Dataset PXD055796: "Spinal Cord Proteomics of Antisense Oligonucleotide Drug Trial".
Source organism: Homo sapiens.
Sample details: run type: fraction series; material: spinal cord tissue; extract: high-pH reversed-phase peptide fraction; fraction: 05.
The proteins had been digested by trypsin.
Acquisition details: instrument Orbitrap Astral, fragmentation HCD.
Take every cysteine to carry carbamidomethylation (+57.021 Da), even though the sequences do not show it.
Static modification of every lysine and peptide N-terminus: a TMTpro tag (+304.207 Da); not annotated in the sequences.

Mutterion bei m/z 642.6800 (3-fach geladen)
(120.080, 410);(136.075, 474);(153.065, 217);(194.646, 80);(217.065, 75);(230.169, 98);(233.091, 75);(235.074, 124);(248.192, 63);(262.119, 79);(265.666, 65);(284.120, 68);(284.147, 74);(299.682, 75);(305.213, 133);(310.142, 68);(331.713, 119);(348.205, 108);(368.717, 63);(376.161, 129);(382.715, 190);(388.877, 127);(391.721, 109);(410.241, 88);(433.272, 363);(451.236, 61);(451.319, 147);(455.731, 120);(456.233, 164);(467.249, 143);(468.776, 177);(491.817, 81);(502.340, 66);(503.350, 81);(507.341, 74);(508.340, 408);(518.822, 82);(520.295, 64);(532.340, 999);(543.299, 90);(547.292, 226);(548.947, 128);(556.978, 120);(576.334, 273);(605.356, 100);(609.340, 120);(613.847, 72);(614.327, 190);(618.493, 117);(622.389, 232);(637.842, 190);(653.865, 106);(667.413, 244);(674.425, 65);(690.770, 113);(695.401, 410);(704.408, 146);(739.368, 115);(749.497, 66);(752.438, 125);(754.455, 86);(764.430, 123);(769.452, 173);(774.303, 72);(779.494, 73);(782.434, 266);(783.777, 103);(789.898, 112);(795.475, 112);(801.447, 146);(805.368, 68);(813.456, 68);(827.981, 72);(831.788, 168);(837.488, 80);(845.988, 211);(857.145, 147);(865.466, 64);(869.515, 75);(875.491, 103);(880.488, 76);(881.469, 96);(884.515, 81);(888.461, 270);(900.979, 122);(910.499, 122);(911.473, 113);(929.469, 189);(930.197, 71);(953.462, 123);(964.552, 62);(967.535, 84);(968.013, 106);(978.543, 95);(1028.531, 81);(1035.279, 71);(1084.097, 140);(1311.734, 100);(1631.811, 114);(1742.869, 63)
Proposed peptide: GAVYSM[+15.9949]VEFNGK - secure, 99%
Mass error: -1.7 ppm
Bonds covered: 9 of 11
Source protein: DNA damage-binding protein 1 (DDB1, Q16531)
Protein positions: 868-879
Organism: Homo sapiens
Fragment annotation:
  120.080 immonium F
  136.075 immonium Y
  305.213 tag ion
  433.272 b2
  451.319 y1
  508.340 y2
  532.340 b3
  605.356 y3-NH3
  667.413 a4
  695.401 b4
  764.430 b5-H2O
  769.452 y4
  782.434 b5
  865.466 b6-CH4SO
  880.488 y5-H2O
  881.469 y5-NH3
  929.469 b6
  1028.531 b7